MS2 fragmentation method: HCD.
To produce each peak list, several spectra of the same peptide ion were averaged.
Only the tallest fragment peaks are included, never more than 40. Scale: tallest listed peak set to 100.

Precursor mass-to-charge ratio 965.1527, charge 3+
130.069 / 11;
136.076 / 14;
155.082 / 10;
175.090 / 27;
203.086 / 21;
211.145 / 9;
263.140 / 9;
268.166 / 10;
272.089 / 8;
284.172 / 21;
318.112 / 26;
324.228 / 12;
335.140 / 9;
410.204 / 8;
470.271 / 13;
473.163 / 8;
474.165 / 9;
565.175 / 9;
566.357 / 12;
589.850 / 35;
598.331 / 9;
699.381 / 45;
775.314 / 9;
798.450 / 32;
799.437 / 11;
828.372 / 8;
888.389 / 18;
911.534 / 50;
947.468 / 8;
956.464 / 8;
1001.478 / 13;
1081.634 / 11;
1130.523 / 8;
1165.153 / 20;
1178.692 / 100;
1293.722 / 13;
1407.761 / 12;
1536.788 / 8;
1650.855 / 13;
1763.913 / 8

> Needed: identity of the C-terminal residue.
It is lysine (K).

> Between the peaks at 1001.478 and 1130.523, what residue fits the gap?
Spacing 129.045 -> glutamate (E), residue mass 129.043.

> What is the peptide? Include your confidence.
MADC(cam)SPLLLELNENDPGILVTQSVHK (very strong)

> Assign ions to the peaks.
- y2, 284.17
- y4, 470.27
- y5, 598.33
- y6, 699.38
- y7, 798.45
- y8, 911.53
- y10, 1081.63
- y11, 1178.69
- y11++, 589.85
- y12, 1293.72
- y13, 1407.76
- y14, 1536.79
- y15, 1650.86
- y16, 1763.91
- y21++, 1165.15
- b2, 203.09
- b3, 318.11
- b5, 565.18
- b7, 775.31
- b8, 888.39
- b9, 1001.48
- b10, 1130.52
- a2, 175.09
- int(PG), 155.08
- int(PL), 211.15
- int(PGI), 268.17
- int(PLL), 324.23
- int(NEND), 473.16
- int(PLLLE), 566.36